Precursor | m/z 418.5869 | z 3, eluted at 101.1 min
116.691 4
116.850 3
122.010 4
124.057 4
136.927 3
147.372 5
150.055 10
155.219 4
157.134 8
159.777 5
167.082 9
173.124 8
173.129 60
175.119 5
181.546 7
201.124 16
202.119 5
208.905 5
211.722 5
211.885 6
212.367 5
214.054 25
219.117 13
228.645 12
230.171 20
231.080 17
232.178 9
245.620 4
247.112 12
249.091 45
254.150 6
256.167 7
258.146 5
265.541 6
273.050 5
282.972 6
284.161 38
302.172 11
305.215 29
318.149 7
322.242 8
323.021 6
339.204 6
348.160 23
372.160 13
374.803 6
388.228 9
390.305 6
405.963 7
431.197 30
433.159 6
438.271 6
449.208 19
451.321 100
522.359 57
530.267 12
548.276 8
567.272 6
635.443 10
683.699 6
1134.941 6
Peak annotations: a2 at 173.129, b2 at 201.124, internal M(ox)V-CO at 219.117, internal TM(ox)-H2O at 231.080, internal M(ox)V at 247.112, internal TM(ox) at 249.091, internal ALA at 256.167, b3-H2O at 284.161, b3 at 302.172, intact tag at 305.215, internal M(ox)VA at 318.149, internal TM(ox)V at 348.160, b4-H2O at 431.197, b4 at 449.208, y1 at 451.321, y2 at 522.359, b5-H2O at 530.267, b5 at 548.276, y3 at 635.443
Peptide: SLTM(ox)VALAK(tmtpro) (0.99)
Mods: oxidation on M4 and a TMTpro tag on K9
Formula: C49[13C]7H101N11[15N]2O16S
Monoisotopic mass: 1252.7385 Da
Precursor error: +0.3 ppm
Bond coverage: 7 of 8
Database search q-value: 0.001
From protein: Serine beta-lactamase-like protein LACTB, mitochondrial (Lactb, Q9EP89)
Residues: 166-174
Organism: Mus musculus
Order not shown by the fragments: S1-L2

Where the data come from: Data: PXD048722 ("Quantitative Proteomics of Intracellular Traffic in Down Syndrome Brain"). Biological source: Mus musculus. The sample: strain: Ts65Dn x B6C3F1 offspring; material: cerebral cortex synaptic fraction; extract: Triton-insoluble synaptic fraction. The peptides result from digestion with trypsin. Instrument | Orbitrap Fusion.